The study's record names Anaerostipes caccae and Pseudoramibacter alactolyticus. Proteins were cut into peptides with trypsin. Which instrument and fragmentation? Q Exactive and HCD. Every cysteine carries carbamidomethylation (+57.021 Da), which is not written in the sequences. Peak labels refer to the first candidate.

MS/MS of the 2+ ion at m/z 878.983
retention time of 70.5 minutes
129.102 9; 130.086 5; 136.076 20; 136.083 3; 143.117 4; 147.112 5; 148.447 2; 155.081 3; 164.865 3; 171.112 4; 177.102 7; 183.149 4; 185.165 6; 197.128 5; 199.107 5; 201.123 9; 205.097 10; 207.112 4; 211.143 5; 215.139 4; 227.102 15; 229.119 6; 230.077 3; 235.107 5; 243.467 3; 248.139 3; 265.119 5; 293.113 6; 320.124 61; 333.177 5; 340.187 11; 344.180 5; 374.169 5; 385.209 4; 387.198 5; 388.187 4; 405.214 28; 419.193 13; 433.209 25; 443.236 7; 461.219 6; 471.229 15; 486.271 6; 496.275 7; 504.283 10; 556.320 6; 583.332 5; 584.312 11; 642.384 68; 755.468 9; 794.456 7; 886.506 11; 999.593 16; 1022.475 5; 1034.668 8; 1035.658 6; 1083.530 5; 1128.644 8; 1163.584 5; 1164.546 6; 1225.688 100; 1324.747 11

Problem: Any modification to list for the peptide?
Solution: No, none to report.

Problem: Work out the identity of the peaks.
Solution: 147.112 y1 | 333.177 y3 | 642.384 y6 | 755.468 y7 | 886.506 y8 | 999.593 y9 | 1128.644 y10 | 1225.688 y11 | 1324.747 y12 | 205.097 b2 | 320.124 b3 | 433.209 b4 | 129.102 y1-H2O | 130.086 y1-NH3 | 177.102 a2 | 405.214 a4 | 183.149 int. IP-CO | 197.128 int. VP | 199.107 int. PE-CO | 201.123 int. DI-CO | 211.143 int. IP | 227.102 int. PE | 229.119 int. DI | 340.187 int. PEI | 471.229 int. PEIM | 496.275 int. PLVGE | 584.312 int. PEIMI

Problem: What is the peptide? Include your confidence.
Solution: GFDIVPEIMIPLVGEK (99%)

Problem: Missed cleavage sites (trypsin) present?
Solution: None present.

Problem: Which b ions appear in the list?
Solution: b2, b3 and b4.

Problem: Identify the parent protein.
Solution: Pyruvate, phosphate dikinase (ppdK, B0MAG9, Anaerostipes caccae), residues 696 to 711.